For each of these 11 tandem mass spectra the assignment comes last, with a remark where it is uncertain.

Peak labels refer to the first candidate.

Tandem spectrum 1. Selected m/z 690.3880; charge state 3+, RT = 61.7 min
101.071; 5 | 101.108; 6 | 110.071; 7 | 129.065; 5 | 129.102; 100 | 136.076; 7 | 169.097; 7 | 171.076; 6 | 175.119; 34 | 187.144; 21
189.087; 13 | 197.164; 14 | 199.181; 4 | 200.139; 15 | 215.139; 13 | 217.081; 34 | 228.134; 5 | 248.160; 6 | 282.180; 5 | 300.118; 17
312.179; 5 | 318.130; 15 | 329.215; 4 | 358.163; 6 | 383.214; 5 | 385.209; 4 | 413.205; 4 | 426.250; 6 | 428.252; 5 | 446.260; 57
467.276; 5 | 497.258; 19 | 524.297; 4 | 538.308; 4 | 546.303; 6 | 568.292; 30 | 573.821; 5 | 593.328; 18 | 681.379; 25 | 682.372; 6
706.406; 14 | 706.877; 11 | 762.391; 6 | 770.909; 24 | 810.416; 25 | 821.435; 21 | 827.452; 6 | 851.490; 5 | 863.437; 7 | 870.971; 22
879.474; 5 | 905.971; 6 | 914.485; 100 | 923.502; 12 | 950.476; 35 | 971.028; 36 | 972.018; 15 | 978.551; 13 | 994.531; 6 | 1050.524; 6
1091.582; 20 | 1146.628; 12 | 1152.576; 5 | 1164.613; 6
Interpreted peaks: -
Best match: no peptide assigned
Measured neutral mass: 2068.142 Da

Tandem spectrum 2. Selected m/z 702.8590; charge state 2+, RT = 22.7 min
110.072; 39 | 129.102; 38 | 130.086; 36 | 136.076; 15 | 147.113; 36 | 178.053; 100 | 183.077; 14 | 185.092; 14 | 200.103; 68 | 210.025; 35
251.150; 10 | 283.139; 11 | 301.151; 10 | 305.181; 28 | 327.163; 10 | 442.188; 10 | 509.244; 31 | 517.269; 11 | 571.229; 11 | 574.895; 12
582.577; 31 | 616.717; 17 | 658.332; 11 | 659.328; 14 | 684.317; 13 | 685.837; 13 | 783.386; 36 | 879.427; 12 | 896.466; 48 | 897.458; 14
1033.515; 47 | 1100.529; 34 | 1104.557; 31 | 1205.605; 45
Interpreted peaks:
y1 147.113
y3 305.181
y4 442.188
y5 571.229
y6 684.317
y7 783.386
y8 896.466
y9 1033.515
y9++ 517.269
y10 1104.557
y11 1205.605
b2 200.103
b3 301.151
b5 509.244
b10 1100.529
y1-H2O 129.102
y1-NH3 130.086
y8-NH3 879.427
y12-H2O++ 658.332
b2-NH3 183.077
b3-H2O 283.139
int(HI) 251.150
imm. H 110.072
Best match: AQTAHIVLEDGTK with a sodium ion in place of a proton (+21.982 Da) (unlocalised) 0.90
Protein match: Carbamoyl-phosphate synthase [ammonia], mitochondrial (CPS1, P31327); Residues: 43-55; Measured neutral mass: 1403.703 Da

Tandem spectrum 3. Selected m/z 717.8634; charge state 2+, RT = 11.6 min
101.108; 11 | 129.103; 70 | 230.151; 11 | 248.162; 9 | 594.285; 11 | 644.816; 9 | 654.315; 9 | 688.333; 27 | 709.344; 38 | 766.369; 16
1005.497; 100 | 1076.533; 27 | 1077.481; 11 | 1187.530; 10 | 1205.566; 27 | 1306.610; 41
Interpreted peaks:
y2 248.162
y7 766.369
y10 1005.497
y11 1076.533
y12 1205.566
y13 1306.610
b2 230.151
b12++ 594.285
b13++ 644.816
y1-H2O 129.103
a1 101.108
precursor-NH3++ 709.344
Best match: KTEAPAAPAAQETK + a sodium ion in place of a proton (+21.982 Da) (site open) 0.90
Protein match: Brain acid soluble protein 1 (BASP1, P80723); Residues: 150-163; Measured neutral mass: 1433.712 Da

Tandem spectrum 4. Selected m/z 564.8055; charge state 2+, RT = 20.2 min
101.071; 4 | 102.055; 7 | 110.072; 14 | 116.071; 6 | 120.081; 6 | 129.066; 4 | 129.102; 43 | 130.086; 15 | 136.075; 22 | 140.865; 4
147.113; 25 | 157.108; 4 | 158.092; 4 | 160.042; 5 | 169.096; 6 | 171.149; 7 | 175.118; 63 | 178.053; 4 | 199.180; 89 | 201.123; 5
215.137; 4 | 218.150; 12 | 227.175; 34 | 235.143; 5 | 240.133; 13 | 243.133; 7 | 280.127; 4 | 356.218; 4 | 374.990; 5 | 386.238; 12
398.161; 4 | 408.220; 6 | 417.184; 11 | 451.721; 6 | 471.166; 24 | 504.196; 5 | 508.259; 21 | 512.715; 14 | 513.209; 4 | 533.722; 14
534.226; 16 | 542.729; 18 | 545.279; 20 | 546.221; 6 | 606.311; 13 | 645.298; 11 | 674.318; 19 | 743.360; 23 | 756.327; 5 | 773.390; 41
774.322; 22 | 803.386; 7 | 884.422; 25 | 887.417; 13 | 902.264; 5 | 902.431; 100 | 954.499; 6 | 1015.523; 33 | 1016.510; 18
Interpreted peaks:
y1 147.113
y2 218.150
y4 386.238
y6 674.318
y7 773.390
y8 902.431
y8++ 451.721
y9 1015.523
y9++ 508.259
b2 227.175
b3 356.218
b5 606.311
b6 743.360
y1-H2O 129.102
y1-NH3 130.086
y2-NH3 201.123
y8-H2O 884.422
a2 199.180
int(PA) 169.096
int(LE-CO) 215.137
int(PAA) 240.133
int(LE) 243.133
imm. E 102.055
imm. H 110.072
Best match: LLEVEHPAAK with a sodium ion in place of a proton (+21.982 Da); the site is not settled 0.90
Protein match: T-complex protein 1 subunit alpha (TCP1, P17987); Residues: 64-73; Measured neutral mass: 1127.596 Da

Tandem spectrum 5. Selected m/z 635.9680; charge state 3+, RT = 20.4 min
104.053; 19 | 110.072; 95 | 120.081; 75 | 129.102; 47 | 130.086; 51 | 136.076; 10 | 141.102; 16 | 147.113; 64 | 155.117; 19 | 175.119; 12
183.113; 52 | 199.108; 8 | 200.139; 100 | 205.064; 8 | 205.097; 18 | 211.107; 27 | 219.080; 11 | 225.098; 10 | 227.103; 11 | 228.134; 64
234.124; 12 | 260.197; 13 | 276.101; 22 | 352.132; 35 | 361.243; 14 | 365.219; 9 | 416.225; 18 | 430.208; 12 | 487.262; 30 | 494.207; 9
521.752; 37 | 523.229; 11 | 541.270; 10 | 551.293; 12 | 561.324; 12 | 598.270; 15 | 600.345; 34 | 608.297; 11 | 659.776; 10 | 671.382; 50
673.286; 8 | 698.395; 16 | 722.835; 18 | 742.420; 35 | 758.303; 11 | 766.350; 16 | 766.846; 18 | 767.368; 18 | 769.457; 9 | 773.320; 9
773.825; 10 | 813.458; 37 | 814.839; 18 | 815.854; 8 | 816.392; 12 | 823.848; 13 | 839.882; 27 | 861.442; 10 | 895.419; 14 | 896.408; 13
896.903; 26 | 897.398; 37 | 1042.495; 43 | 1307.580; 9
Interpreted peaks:
y1 147.113
y2 260.197
y3 361.243
y5 561.324
y7 861.442
y11 1307.580
y12++ 722.835
y13++ 766.350
y14++ 839.882
y15++ 896.903
y15+++ 598.270
b2 228.134
b9++ 523.229
b11++ 673.286
b13++ 773.320
b14++ 823.848
y1-H2O 129.102
y1-NH3 130.086
b2-NH3 211.107
b14-H2O++ 814.839
a2 200.139
int(SH) 225.098
imm. H 110.072
imm. F 120.081
imm. Y 136.076
y13++ 13C 766.846
b13++ 13C 773.825
y15++ 13C 897.398
Best match: LNFSHGTHEYHAETIK and a sodium ion in place of a proton (+21.982 Da), position not fixed by the fragments 0.90
Protein match: Pyruvate kinase PKM (PKM, P14618); Residues: 74-89; Measured neutral mass: 1904.882 Da

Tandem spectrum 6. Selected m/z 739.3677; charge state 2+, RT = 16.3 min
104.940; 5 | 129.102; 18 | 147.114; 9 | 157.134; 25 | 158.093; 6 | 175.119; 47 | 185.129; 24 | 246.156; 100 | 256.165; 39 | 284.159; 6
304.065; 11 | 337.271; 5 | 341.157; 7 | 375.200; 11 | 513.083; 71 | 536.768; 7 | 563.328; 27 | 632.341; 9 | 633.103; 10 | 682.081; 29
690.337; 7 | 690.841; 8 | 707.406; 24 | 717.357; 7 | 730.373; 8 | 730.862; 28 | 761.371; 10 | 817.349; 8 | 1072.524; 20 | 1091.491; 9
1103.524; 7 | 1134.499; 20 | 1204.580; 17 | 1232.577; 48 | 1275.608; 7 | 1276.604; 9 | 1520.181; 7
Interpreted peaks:
y1 175.119
y2 246.156
y3 375.200
y5 632.341
y6 761.371
b2 185.129
b3 256.165
b8 717.357
b11 1103.524
b12 1232.577
y1-NH3 158.093
y10-NH3 1134.499
y12-H2O 1275.608
a2 157.134
a12 1204.580
precursor-H2O++ 730.373
precursor-NH3++ 730.862
y12-H2O 13C 1276.604
Best match: ALAAPAAEEKEEAR, carrying a sodium ion in place of a proton (+21.982 Da) at an undetermined site 0.90
Protein match: Large neutral amino acids transporter small subunit 1 (SLC7A5, Q01650); Residues: 10-23; Measured neutral mass: 1476.721 Da

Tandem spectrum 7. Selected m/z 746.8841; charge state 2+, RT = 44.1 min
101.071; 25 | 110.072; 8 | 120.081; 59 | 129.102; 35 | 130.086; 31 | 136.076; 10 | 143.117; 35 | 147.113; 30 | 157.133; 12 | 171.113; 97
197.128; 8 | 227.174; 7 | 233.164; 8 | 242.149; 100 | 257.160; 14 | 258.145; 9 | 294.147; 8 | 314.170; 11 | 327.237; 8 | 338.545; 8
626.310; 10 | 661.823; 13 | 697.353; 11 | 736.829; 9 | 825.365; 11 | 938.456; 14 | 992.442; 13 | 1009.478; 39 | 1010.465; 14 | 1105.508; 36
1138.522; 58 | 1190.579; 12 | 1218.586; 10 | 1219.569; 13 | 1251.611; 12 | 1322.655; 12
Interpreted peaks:
y1 147.113
y7 825.365
y8 938.456
y9 1009.478
y10 1138.522
y11 1251.611
y11++ 626.310
y12 1322.655
y12++ 661.823
y13++ 697.353
b2 171.113
b3 242.149
b11 1105.508
b12 1218.586
y1-H2O 129.102
y1-NH3 130.086
y2-H2O 257.160
y2-NH3 258.145
a2 143.117
int(AIE) 314.170
imm. Q 101.071
Best match: VAAIEALNDGELQK and a sodium ion in place of a proton (+21.982 Da), position not fixed by the fragments 0.90
Measured neutral mass: 1491.754 Da

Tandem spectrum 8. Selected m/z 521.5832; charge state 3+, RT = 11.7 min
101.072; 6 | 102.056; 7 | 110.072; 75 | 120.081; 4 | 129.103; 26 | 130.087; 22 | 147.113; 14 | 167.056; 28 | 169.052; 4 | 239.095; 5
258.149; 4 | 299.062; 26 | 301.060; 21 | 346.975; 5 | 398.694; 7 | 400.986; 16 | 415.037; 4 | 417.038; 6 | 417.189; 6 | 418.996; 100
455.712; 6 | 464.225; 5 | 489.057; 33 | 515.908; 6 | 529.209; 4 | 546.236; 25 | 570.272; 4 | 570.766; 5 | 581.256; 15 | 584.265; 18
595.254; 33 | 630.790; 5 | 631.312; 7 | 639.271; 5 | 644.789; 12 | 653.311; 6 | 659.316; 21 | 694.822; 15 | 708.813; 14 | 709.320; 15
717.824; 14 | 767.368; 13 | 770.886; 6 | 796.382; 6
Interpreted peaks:
y1 147.113
y5 653.311
y6 767.368
b3 417.189
b4 546.236
b5 659.316
b6 796.382
b6++ 398.694
b7++ 455.712
b9++ 595.254
b10++ 644.789
b11++ 708.813
y1-H2O 129.103
y1-NH3 130.087
y2-NH3 258.149
y11-H2O++ 694.822
b4-NH3 529.209
precursor-NH3+++ 515.908
imm. Q 101.072
imm. E 102.056
imm. H 110.072
b11++ 13C 709.320
Best match: RMEELHNQEVQK plus a sodium ion in place of a proton (+21.982 Da), site not determined 0.90
Protein match: Non-POU domain-containing octamer-binding protein (NONO, Q15233); Residues: 325-336; Measured neutral mass: 1561.728 Da

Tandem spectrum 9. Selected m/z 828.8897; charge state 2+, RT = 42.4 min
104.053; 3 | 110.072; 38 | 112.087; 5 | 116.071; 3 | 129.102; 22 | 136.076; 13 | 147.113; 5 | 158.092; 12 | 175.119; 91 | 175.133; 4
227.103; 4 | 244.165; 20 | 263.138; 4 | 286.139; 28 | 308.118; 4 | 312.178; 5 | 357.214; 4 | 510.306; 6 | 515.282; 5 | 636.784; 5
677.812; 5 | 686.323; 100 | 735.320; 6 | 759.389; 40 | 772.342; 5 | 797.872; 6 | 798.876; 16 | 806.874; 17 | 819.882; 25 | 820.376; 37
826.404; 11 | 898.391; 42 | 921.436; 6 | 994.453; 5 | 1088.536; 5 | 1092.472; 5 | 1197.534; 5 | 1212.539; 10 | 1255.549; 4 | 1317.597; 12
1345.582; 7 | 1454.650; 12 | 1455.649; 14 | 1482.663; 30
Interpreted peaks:
y1 175.119
y2 312.178
y7 759.389
y11++ 636.784
y12++ 686.323
y14++ 772.342
b3 286.139
b8 898.391
b14 1482.663
y1-NH3 158.092
y10-NH3 1092.472
y11-NH3 1255.549
y12-NH3++ 677.812
y13-NH3++ 735.320
precursor-H2O++ 819.882
precursor-NH3++ 820.376
int(VY) 263.138
imm. H 110.072
imm. R-NH3 112.087
imm. Y 136.076
Best match: LGDVYVNDAFGTAHR and a sodium ion in place of a proton (+21.982 Da), position not fixed by the fragments 0.40
Measured neutral mass: 1655.765 Da

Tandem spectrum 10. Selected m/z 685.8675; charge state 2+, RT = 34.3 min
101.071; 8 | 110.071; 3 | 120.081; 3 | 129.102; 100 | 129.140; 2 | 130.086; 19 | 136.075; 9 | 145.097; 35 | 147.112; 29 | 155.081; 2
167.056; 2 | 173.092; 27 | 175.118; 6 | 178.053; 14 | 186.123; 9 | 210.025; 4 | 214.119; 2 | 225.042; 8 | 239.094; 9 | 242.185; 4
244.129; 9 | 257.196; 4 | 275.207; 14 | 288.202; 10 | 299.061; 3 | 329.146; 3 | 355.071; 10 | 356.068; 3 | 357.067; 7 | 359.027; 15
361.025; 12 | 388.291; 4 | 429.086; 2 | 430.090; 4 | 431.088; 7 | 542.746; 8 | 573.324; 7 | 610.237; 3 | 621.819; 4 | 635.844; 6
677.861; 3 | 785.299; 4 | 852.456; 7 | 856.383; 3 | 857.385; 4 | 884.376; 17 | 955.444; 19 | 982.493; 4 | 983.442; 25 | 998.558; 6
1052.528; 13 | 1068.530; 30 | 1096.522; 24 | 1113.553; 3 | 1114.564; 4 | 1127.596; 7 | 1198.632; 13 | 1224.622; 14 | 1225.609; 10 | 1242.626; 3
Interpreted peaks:
y1 147.112
y2 275.207
y3 388.291
y8 998.558
y9 1127.596
y10 1198.632
b2 173.092
b3 244.129
b7 785.299
b8 884.376
b9 983.442
b10 1096.522
b11 1224.622
y1-H2O 129.102
y1-NH3 130.086
y2-H2O 257.196
b2-H2O 155.081
a2 145.097
a8 856.383
a9 955.444
a10 1068.530
imm. F 120.081
Best match: ATAENEFVVLKK, carrying a sodium ion in place of a proton (+21.982 Da) at an undetermined site 0.90
Protein match: Keratin, type II cuticular Hb5 (KRT85, P78386); Residues: 219-230; Measured neutral mass: 1369.720 Da

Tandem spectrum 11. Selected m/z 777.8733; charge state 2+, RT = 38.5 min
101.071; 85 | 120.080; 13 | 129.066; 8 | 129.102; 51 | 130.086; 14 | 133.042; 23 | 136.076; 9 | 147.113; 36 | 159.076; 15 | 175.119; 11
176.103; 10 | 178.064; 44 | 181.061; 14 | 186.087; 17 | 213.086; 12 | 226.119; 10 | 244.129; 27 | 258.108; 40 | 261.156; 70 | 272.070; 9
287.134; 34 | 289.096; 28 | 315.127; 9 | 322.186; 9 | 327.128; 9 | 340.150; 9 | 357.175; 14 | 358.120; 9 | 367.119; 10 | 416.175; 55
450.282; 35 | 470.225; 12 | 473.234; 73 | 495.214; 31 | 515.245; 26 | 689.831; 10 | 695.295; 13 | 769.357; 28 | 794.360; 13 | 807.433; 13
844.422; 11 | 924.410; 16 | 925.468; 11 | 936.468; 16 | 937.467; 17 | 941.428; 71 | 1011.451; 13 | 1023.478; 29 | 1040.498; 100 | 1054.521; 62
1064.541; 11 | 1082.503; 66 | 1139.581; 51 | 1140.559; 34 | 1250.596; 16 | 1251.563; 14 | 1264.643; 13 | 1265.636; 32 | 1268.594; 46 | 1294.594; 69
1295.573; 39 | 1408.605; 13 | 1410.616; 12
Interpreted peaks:
y1 147.113
y2 261.156
y4 473.234
y6 695.295
y7 794.360
y8 941.428
y9 1040.498
y10 1139.581
y11 1268.594
b2 159.076
b3 287.134
b4 416.175
b5 515.245
b10 1082.503
b12 1294.594
y1-H2O 129.102
y1-NH3 130.086
y2-NH3 244.129
y8-NH3 924.410
y9-NH3 1023.478
y11-H2O 1250.596
y12-H2O++ 689.831
a10 1054.521
precursor-NH3++ 769.357
int(GQ) 186.087
int(PD) 213.086
int(QE) 258.108
int(GQE) 315.127
int(PDN) 327.128
int(QEV) 357.175
imm. Q 101.071
imm. F 120.080
Best match: TGQEVVFVAEPDNK and a sodium ion in place of a proton (+21.982 Da), position not fixed by the fragments 0.90
Protein match: Dolichyl-diphosphooligosaccharide--protein glycosyltransferase subunit 2 (RPN2, P04844); Residues: 443-456; Measured neutral mass: 1553.732 Da

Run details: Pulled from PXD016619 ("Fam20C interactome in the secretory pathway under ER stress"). In terms of species, the sample is from Homo sapiens. The study asks how the secretory pathway kinase Fam20C acts during ER stress. HepG2 cells expressing FLAG-tagged Fam20C were treated with DMSO or thapsigargin, and Fam20C-interacting proteins were immunoprecipitated and identified by LC-MS/MS. PDI immunoprecipitates were also analysed to map phosphorylation sites. The sample: strain: HepG2; material: cells; genotype: FLAG-tagged Fam20C overexpression; extract: anti-FLAG immunoprecipitation, in-gel digest. Digestion was done with trypsin. The fragmentation method was HCD, and the measurements were made on Q Exactive.